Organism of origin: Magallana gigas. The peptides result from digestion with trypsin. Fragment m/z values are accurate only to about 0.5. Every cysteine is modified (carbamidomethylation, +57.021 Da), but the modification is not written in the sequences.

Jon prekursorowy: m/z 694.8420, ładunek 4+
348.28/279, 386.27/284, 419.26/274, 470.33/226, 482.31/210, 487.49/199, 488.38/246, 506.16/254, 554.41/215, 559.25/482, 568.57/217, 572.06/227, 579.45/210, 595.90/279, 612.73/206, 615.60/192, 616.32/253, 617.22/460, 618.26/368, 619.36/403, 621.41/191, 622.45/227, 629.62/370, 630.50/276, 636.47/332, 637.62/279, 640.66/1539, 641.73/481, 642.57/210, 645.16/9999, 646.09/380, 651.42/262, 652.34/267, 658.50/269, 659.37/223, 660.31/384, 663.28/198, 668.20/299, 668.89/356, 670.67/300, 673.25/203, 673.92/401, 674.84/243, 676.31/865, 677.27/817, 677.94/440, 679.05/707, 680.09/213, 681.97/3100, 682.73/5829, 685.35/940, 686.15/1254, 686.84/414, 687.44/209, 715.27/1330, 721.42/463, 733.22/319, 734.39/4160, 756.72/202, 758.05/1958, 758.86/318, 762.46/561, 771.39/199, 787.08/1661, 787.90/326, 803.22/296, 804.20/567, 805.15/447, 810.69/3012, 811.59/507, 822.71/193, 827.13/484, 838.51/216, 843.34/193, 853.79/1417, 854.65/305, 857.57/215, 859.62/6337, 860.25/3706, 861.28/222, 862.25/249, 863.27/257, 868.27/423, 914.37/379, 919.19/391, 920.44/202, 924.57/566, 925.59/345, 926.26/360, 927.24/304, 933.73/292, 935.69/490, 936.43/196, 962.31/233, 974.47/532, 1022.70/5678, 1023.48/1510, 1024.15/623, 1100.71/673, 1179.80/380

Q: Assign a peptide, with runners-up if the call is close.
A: SIM(+15.99)ASAGVPVIEGYHGEDQSNETLKK, 99%

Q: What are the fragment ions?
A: b3 (348.28), b4 (419.26), b5 (506.16), y18 3+ (681.97), y20 3+ (734.39), y21 3+ (758.05), y22 3+ (787.08), y23 3+ (810.69), y24-H2O 3+ or y24-NH3 3+ (853.79), y24 3+ (859.62), y18 2+ (1022.70)

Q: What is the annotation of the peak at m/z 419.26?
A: The ion b4 gives the peak at m/z 419.26; it corresponds to the first 4 residues (SIMA), charge 1+.

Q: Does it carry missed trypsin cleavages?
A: 1; cleavage was missed after K25.

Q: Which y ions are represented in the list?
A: y18, y20, y21, y22, y23 and y24.

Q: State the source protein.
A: Methylcrotonoyl-CoA carboxylase subunit alpha, mitochondrial (CGI_10023847, K1RSA6), residues 909 to 934 (shared; other genes: 1).